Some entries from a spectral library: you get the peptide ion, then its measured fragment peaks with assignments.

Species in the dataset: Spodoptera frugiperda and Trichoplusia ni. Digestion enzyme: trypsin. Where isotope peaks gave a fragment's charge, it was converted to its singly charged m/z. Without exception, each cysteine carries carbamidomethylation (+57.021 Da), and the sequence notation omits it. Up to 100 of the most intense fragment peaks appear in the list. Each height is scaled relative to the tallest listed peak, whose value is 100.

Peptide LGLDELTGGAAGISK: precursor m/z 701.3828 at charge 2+
[
[110.071, 27];
[115.087, 9];
[120.081, 60];
[129.102, 67] [y1-H2O];
[130.086, 26] [y1-NH3];
[136.076, 48];
[143.081, 11];
[143.118, 35] [a2];
[147.113, 53] [y1];
[155.081, 27];
[155.118, 8];
[156.076, 13];
[157.133, 11];
[158.092, 9];
[171.113, 51] [b2];
[173.092, 27];
[173.128, 11];
[175.119, 25];
[183.076, 41];
[183.112, 26];
[183.149, 10];
[185.129, 10];
[185.165, 10];
[186.087, 20] [int. GGA];
[187.144, 11];
[197.128, 13];
[200.139, 45];
[201.087, 23];
[201.123, 24];
[203.118, 10];
[211.107, 8];
[211.144, 10];
[215.138, 20];
[216.133, 10] [y2-H2O];
[219.113, 9];
[226.118, 13];
[228.134, 40];
[229.117, 33];
[234.145, 44] [y2];
[235.074, 8];
[239.175, 13];
[240.134, 13] [int. GIS-H2O];
[243.133, 15];
[245.076, 34];
[258.144, 31] [int. GIS];
[267.116, 19];
[276.155, 27];
[284.196, 14] [b3];
[286.138, 35] [int. GLD];
[297.119, 78];
[299.171, 15];
[315.129, 47];
[327.203, 10];
[347.230, 10] [y3];
[357.176, 11];
[358.163, 33] [int. LDE];
[358.209, 13];
[365.182, 18];
[374.204, 16];
[382.208, 28];
[389.240, 20];
[391.200, 23];
[397.180, 20];
[399.223, 41] [b4];
[404.250, 36] [y4];
[410.200, 11];
[415.184, 29] [int. GLDE];
[427.231, 8];
[453.180, 11];
[460.278, 18];
[465.233, 8];
[475.288, 28] [y5];
[482.262, 9];
[483.248, 10];
[500.279, 22];
[510.260, 18] [b5-H2O];
[528.272, 24];
[546.327, 8] [y6];
[603.347, 17] [y7];
[607.345, 16];
[660.367, 67] [y8];
[761.414, 100] [y9];
[777.413, 10];
[778.427, 10];
[779.395, 9];
[799.393, 8];
[825.424, 8];
[832.428, 10];
[841.411, 8];
[850.430, 13];
[874.499, 39] [y10];
[908.453, 15];
[909.453, 26];
[914.470, 10];
[947.460, 13];
[972.453, 9];
[973.451, 17];
[1003.540, 20] [y11];
[1118.567, 45] [y12];
[1288.673, 9] [y14]
]
Conf.: 0.99

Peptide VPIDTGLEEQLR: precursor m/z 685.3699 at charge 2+
[
[110.072, 7];
[115.087, 2];
[116.071, 3];
[120.081, 20];
[129.102, 9];
[130.086, 4];
[133.043, 13];
[136.076, 5];
[147.113, 8];
[155.081, 3];
[157.134, 12];
[158.092, 5] [y1-NH3];
[169.134, 28] [a2];
[175.088, 2];
[175.119, 38] [y1];
[183.115, 3];
[183.149, 76] [int. PI-CO];
[185.129, 7];
[185.165, 5];
[197.129, 34] [b2];
[199.181, 3];
[200.103, 2];
[200.139, 9];
[201.123, 3] [int. ID-CO];
[211.144, 23] [int. PI];
[213.160, 6];
[215.139, 4];
[217.082, 4] [int. DT];
[223.987, 3];
[227.175, 2];
[228.134, 3];
[229.118, 5] [int. ID];
[230.114, 3];
[233.165, 4];
[241.998, 6];
[244.166, 4];
[245.077, 4];
[249.123, 11];
[254.149, 5];
[269.993, 11];
[271.177, 5] [y2-NH3];
[277.118, 12];
[288.203, 13] [y2];
[310.213, 3] [b3];
[315.202, 2];
[316.114, 2];
[326.171, 34] [int. PID];
[328.223, 2];
[399.230, 3];
[401.287, 4];
[409.207, 3];
[416.261, 9] [y3];
[425.241, 6] [b4];
[427.218, 4] [int. PIDT];
[461.075, 2];
[472.326, 6];
[475.114, 6];
[489.239, 2];
[529.344, 2];
[545.304, 13] [y4];
[547.097, 5];
[569.330, 2];
[573.372, 6];
[600.336, 3];
[616.377, 4];
[660.183, 4];
[660.404, 17];
[661.314, 6];
[661.425, 3];
[674.347, 17] [y5];
[773.490, 7];
[776.354, 8];
[787.430, 10] [y6];
[844.452, 38] [y7];
[862.431, 2];
[864.460, 3];
[901.479, 2];
[928.471, 4] [y8-NH3];
[945.500, 52] [y8];
[961.537, 3];
[978.428, 2];
[979.424, 3];
[1025.508, 4];
[1025.517, 3];
[1042.512, 13] [y9-H2O];
[1046.507, 2];
[1060.527, 100] [y9];
[1068.468, 2];
[1082.588, 3];
[1085.582, 2];
[1086.474, 6];
[1091.513, 3];
[1100.594, 9];
[1104.486, 8];
[1155.591, 4] [y10-H2O];
[1173.611, 45] [y10];
[1201.502, 2];
[1252.656, 6] [y11-H2O];
[1270.666, 28] [y11];
[1369.735, 5] [p]
]
Conf.: 0.99

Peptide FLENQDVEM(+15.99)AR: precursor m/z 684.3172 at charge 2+
[
[110.072, 17];
[115.087, 3];
[120.081, 98] [F immonium];
[129.066, 4];
[129.102, 33];
[130.086, 15];
[132.077, 3];
[133.043, 5];
[136.076, 13];
[146.060, 4];
[147.113, 20];
[156.077, 3];
[157.061, 5];
[158.092, 4] [y1-NH3];
[159.076, 6];
[171.077, 4];
[171.113, 3];
[173.129, 3];
[174.055, 7];
[175.119, 27] [y1];
[181.062, 3];
[181.097, 3];
[183.055, 6];
[185.072, 3];
[187.072, 5];
[197.129, 5];
[199.071, 6];
[199.107, 3];
[201.123, 7];
[202.050, 4];
[207.076, 9];
[209.055, 3];
[214.081, 3];
[215.139, 42];
[217.080, 3];
[226.082, 11];
[226.118, 5];
[227.102, 4];
[229.116, 5];
[231.111, 3];
[233.165, 100] [a2];
[234.145, 8];
[243.109, 8];
[243.135, 29];
[244.093, 5];
[244.135, 4];
[246.157, 7] [y2];
[261.160, 43] [b2];
[284.172, 4];
[304.166, 3];
[320.160, 8];
[329.193, 6] [y3-CH4SO];
[354.140, 3];
[359.028, 3];
[361.217, 8];
[372.194, 4] [b3-H2O];
[390.204, 5] [b3];
[393.192, 10] [y3];
[406.211, 5];
[424.221, 12];
[435.116, 4];
[452.141, 3];
[458.235, 14] [y4-CH4SO];
[469.166, 3];
[473.289, 3];
[490.264, 4];
[504.230, 3] [y4-H2O];
[522.232, 19] [y4];
[526.773, 4];
[537.304, 3];
[557.307, 18] [y5-CH4SO];
[587.316, 43];
[611.339, 4];
[620.862, 3];
[621.297, 16] [y5];
[672.332, 23] [y6-CH4SO];
[675.343, 5];
[736.330, 21] [y6];
[782.382, 3];
[783.363, 8];
[788.354, 8];
[800.387, 12] [y7-CH4SO];
[805.391, 3];
[847.358, 5] [y7-NH3];
[862.405, 11];
[864.387, 11] [y7];
[897.408, 3];
[898.417, 10];
[914.433, 31] [y8-CH4SO];
[931.427, 19];
[978.428, 13] [y8];
[1015.521, 3];
[1018.458, 39];
[1025.456, 12];
[1043.476, 37] [y9-CH4SO];
[1054.458, 3];
[1089.477, 3] [y9-H2O];
[1090.440, 3] [y9-NH3];
[1107.474, 14] [y9];
[1147.505, 7]
]
Conf.: 0.99